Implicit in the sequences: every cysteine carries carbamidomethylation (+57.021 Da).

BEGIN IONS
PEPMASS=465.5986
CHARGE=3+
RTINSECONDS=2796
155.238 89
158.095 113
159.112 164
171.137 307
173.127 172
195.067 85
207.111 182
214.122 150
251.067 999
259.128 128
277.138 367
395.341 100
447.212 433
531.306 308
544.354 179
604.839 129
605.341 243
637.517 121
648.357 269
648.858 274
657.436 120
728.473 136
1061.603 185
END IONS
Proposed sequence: VSFGEFALKAVAR, near certain, 99%
Mods: none
Precursor mass error: +1.6 ppm
Matched intensity: 34%
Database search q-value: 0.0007
Observed mass: 1393.774 Da
Residues whose order the peaks leave open: G4-F6, K9-R13
Marked peaks:
- 531.306: y10++
- 648.858: y12++ isotope
- 648.357: y12++
- 1061.603: y10
- 544.354: y5
- 159.112: a2
- 728.473: y7
- 604.839: y11++
- 657.436: y6

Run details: Digest: trypsin. These are HCD spectra acquired on Orbitrap Fusion Lumos.